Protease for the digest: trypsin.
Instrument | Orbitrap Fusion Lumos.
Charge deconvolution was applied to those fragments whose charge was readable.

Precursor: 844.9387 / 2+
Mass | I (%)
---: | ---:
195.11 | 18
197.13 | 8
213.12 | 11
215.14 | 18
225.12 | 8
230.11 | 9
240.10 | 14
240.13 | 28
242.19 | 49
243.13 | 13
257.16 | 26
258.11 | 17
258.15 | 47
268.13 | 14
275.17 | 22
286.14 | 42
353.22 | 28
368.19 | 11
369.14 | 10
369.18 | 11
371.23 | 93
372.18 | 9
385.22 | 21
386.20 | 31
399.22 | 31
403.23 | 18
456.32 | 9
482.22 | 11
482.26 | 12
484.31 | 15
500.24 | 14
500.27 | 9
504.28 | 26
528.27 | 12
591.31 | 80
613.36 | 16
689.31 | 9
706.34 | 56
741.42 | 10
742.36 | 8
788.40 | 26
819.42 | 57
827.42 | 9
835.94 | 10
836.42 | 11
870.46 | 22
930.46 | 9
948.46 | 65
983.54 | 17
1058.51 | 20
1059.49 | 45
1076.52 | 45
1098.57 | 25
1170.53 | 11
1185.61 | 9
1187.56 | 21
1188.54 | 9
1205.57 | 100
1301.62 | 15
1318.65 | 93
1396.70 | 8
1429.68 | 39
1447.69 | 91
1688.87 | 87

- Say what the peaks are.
  y2 +QK = 275.17 | y3 +Q = 403.23 | y4 +T = 504.28 | y5 +S = 591.31 | y6 +D = 706.34 | y7 +L = 819.42 | y8 +E = 948.46 | y9 +Q = 1076.52 | y10 +E = 1205.57 | y11 +L = 1318.65 | y12 +E = 1447.69 | y13²⁺ +K = 788.40 | b2 +LK = 242.19 | b3 +E = 371.23 | b4 +L = 484.31 | b5 +E = 613.36 | b6 +Q = 741.42 | b7 +E = 870.46 | b8 +L = 983.54 | b9 +D = 1098.57 | b10 +S = 1185.61 | y2-H2O = 257.16 | y2-NH3 = 258.15 | y3-H2O = 385.22 | y3-NH3 = 386.20 | y6-NH3 = 689.31 | y8-H2O = 930.46 | y9-H2O = 1058.51 | y9-NH3 = 1059.49 | y10-H2O = 1187.56 | y10-NH3 = 1188.54 | y11-NH3 = 1301.62 | y12-H2O = 1429.68 | b3-H2O = 353.22 | b12-H2O = 1396.70 | a4 = 456.32 | precursor-H2O²⁺ = 835.94 | precursor-NH3²⁺ = 836.42 | precursor = 1688.87 | internal EL-CO = 215.14 | internal EL-H2O = 225.12 | internal TQ = 230.11 | internal EQ-H2O = 240.10 | internal EL = 243.13 | internal EQ = 258.11 | internal ELE = 372.18 | internal ELEQ = 500.24 | internal KELE = 500.27

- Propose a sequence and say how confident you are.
  LKELEQELDSTQQK
Probability correct: 99%
Not ruled out: none in contention

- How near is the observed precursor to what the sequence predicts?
  The error is 0.0 ppm relative to the theoretical m/z of 844.9387.

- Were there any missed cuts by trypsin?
  1, C-terminal to K2.